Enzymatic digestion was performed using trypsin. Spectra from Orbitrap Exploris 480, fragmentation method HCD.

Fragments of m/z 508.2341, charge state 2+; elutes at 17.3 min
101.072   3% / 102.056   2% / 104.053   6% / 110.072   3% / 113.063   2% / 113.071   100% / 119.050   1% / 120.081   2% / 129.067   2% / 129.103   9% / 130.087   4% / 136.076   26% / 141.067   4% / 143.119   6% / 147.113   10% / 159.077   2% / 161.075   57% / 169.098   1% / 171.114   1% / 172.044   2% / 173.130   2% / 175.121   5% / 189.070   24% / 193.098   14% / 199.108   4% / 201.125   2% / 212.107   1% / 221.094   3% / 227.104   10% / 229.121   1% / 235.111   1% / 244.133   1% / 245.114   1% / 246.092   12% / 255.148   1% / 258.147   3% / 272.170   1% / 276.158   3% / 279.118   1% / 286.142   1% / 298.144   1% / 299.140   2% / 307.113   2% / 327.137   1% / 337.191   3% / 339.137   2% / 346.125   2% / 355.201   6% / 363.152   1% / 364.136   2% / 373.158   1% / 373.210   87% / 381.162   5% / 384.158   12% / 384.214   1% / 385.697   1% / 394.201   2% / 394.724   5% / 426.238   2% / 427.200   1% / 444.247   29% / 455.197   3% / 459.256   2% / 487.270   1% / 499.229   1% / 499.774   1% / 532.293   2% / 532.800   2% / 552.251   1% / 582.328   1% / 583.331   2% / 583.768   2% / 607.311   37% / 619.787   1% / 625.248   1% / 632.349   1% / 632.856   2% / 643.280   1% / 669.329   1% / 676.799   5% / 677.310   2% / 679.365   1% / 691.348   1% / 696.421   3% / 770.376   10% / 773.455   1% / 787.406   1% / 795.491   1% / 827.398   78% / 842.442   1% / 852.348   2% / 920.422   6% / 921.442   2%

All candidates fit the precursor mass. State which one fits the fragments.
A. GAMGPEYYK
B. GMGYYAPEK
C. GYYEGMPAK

B
Matched b and y ions: 2 for A, 9 for B and 3 for C.

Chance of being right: 99%
Ion assignments:
102.056 E immonium
104.053 M immonium
129.103 y1-18
130.087 y1-17
136.076 Y immonium
147.113 y1
161.075 a2
169.098 internal-AP
189.070 b2
193.098 internal-GY-28
199.108 internal-PE-28
221.094 internal-GY
227.104 internal-PE
246.092 b3
258.147 y2-18
276.158 y2
299.140 internal-YY-28
327.137 internal-YY
355.201 y3-18
373.210 y3
384.158 internal-GYY
426.238 y4-18
444.247 y4
455.197 internal-GYYA
499.229 precursor-18^2
607.311 y5
625.248 b6-18
770.376 y6
827.398 y7